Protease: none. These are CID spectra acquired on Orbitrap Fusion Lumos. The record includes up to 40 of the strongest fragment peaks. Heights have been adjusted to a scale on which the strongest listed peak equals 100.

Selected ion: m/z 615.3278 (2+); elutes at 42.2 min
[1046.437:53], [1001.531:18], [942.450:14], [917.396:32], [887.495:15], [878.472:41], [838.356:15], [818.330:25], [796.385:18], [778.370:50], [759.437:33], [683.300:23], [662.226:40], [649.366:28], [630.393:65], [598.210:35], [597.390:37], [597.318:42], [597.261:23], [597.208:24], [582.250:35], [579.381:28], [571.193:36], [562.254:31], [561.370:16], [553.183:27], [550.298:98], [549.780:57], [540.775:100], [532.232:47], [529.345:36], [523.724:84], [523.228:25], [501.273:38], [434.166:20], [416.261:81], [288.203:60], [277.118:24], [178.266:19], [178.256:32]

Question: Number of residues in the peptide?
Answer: It has 10 residues.

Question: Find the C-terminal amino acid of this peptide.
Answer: L/I, leucine or isoleucine.

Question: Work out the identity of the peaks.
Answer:
ion	m/z
y(2) +RL	288.203
y(3) +Q	416.261
y(4) +I	529.345
y(5) +T	630.393
y(6) +E	759.437
y(7) +Q	887.495
y(8) +N	1001.531
y(8) 2+	501.273
b(8)	942.450
b(9) 2+ +R	549.780
b(5)-H2O	582.250
b(6)-H2O	683.300
b(7)-H2O	796.385
b(9)-H2O 2+	540.775

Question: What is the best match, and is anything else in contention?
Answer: EVNQETIQRL (prob. 99%)